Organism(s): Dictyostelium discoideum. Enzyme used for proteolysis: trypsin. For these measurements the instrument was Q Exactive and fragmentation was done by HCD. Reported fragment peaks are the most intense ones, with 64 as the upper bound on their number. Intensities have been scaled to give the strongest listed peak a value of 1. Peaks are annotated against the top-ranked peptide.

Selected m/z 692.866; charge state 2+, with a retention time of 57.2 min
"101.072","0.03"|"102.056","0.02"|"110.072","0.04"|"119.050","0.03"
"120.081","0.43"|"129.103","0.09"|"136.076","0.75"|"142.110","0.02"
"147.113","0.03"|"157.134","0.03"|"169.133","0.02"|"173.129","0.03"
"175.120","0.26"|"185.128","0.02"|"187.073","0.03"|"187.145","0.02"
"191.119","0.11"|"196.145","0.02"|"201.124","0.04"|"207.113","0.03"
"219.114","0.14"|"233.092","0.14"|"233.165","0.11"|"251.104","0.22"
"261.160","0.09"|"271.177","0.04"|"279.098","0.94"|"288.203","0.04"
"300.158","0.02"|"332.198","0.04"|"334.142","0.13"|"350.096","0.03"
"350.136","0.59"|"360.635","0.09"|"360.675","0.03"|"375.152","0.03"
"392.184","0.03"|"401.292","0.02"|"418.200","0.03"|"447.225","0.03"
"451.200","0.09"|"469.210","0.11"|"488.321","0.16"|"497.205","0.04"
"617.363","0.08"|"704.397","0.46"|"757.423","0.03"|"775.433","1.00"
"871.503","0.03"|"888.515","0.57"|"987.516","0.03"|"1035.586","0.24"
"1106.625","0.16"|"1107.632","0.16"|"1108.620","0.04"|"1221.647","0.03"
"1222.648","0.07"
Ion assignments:
y1	175.120
y2	288.203
y3	401.292
y4	488.321
y5	617.363
y6	704.397
y7	775.433
y8	888.515
y9	1035.586
y10	1106.625
y11	1221.647
b2	279.098
b3	350.136
b4	497.205
y2-NH3	271.177
y7-H2O	757.423
a2	251.104
a4	469.210
int LA-CO	157.134
int SI-CO	173.129
int LA	185.128
int DA	187.073
int AF-CO	191.119
int SI	201.124
int AF	219.114
int FL-CO	233.165
int FL	261.160
int AFL	332.198
int DAF	334.142
int ASES	375.152
int DAFL	447.225
immonium E	102.056
immonium F	120.081
immonium Y	136.076
y10+i	1107.632
Plausible peptides:
* YDAFLASESILR [99%]
Cleavages seen: 11 of 11
Protein: Large ribosomal subunit protein uL1 (rpl10a, Q86L05)
Location: 107-118
Taxon: Dictyostelium discoideum
Order not shown by the fragments: none